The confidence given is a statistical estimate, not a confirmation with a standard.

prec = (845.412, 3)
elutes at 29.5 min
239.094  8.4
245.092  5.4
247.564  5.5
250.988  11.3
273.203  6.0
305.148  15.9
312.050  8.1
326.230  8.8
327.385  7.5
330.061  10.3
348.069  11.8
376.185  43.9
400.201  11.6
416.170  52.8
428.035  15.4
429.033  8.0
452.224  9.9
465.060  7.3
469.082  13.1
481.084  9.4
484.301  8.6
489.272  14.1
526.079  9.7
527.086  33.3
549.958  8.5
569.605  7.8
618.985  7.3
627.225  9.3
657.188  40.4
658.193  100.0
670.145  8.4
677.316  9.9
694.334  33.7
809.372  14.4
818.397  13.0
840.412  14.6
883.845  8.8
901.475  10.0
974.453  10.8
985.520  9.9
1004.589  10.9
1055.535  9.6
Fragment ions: y6 (694.334) | b2 +[+27.9949]-IY (305.148) | b3 +A (376.185) | b4 +L (489.272) | y6-NH3 (677.316)
Best candidate: [+27.9949]-IYALQFHPEVYHTVNGPAMYR (35%)

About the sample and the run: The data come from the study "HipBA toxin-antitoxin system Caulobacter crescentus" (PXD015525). The sample was obtained from Caulobacter vibrioides NA1000. Conditions of this sample: strain: NA1000; material: cells; genotype: wild type; time: exponential phase; medium: PYE; extract: SCX fraction, IMAC phosphopeptide enrichment. Protein digestion was performed with trypsin. The spectra come from Q Exactive, and fragmentation was by HCD.